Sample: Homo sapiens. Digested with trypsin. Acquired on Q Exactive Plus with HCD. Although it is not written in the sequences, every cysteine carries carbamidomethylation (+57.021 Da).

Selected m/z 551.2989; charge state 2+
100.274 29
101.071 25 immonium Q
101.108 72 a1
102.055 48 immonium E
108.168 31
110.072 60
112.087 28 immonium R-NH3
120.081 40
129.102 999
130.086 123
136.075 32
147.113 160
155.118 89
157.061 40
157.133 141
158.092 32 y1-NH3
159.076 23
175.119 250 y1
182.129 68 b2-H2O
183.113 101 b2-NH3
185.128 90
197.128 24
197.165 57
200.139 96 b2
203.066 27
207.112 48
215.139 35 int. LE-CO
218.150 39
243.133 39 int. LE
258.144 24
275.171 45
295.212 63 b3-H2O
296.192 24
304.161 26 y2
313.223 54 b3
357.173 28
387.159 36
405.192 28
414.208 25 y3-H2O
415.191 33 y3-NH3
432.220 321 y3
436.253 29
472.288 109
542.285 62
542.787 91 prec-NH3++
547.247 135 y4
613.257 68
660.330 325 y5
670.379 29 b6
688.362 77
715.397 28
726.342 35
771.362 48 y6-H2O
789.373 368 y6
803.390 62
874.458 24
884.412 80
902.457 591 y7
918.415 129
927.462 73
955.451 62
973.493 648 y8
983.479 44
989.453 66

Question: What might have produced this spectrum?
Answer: KALELDQER
P(correct): 99%
Likely also present: LADDSEPTVR, charge 2, m/z 551.77; its peaks: b2 = 185.128, y4 = 472.288, y6 = 688.362, y7 = 803.390, y8 = 918.415, y9 = 989.453